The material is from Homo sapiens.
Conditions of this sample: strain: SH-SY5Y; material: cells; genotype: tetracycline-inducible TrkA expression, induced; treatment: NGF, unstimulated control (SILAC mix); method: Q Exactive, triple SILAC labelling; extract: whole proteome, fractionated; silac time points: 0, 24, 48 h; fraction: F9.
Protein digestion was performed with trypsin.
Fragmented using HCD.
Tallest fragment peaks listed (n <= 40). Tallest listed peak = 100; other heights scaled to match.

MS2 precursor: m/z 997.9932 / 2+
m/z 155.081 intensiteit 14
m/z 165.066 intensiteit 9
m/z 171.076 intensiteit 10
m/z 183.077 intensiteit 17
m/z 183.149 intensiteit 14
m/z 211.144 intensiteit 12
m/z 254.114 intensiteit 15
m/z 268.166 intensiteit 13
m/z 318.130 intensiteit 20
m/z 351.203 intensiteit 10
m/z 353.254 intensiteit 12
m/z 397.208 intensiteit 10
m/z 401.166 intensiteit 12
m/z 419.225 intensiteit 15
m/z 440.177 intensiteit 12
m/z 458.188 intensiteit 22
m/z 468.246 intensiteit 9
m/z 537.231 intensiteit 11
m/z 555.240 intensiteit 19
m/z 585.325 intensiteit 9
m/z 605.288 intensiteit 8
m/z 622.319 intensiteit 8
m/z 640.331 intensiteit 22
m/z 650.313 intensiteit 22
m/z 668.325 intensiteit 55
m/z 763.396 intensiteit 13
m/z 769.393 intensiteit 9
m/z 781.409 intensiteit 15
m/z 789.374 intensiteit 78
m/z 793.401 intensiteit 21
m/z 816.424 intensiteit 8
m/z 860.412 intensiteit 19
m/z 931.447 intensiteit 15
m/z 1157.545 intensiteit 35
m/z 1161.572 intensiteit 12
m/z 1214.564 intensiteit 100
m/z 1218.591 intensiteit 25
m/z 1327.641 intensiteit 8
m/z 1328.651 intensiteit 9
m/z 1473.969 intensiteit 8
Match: (+42.01)-ASAEGPLLGPEAAPSGEGAGSK [good]
PTMs: acetylation on the N-terminus
Molecular formula: C84H135N23O33
Theoretical neutral mass: 1993.9593 Da
Precursor mass error: +6.3 ppm
Share of listed intensity explained: 79%
Taxon: Homo sapiens
Neutral mass: 1993.972 Da
Residues whose order the peaks leave open: A1-E4, P10-E11, P14-S15, G16-E17, G18-K22
Peak annotations:
m/z 155.081 intensiteit 14 internal-GP
m/z 165.066 intensiteit 9 n/a
m/z 171.076 intensiteit 10 n/a
m/z 183.077 intensiteit 17 b2-H2O
m/z 183.149 intensiteit 14 internal-PL-CO
m/z 211.144 intensiteit 12 internal-PL
m/z 254.114 intensiteit 15 b3-H2O
m/z 268.166 intensiteit 13 internal-GPL
m/z 318.130 intensiteit 20 n/a
m/z 351.203 intensiteit 10 n/a
m/z 353.254 intensiteit 12 n/a
m/z 397.208 intensiteit 10 internal-EGPL
m/z 401.166 intensiteit 12 b4
m/z 419.225 intensiteit 15 y5
m/z 440.177 intensiteit 12 b5-H2O
m/z 458.188 intensiteit 22 b5
m/z 468.246 intensiteit 9 n/a
m/z 537.231 intensiteit 11 b6-H2O
m/z 555.240 intensiteit 19 b6
m/z 585.325 intensiteit 9 n/a
m/z 605.288 intensiteit 8 y7
m/z 622.319 intensiteit 8 n/a
m/z 640.331 intensiteit 22 a7
m/z 650.313 intensiteit 22 b7-H2O
m/z 668.325 intensiteit 55 b7
m/z 763.396 intensiteit 13 b8-H2O
m/z 769.393 intensiteit 9 y17 2+
m/z 781.409 intensiteit 15 b8
m/z 789.374 intensiteit 78 y9
m/z 793.401 intensiteit 21 n/a
m/z 816.424 intensiteit 8 n/a
m/z 860.412 intensiteit 19 y10
m/z 931.447 intensiteit 15 y11
m/z 1157.545 intensiteit 35 y13
m/z 1161.572 intensiteit 12 n/a
m/z 1214.564 intensiteit 100 y14
m/z 1218.591 intensiteit 25 n/a
m/z 1327.641 intensiteit 8 y15
m/z 1328.651 intensiteit 9 y15 M+1
m/z 1473.969 intensiteit 8 n/a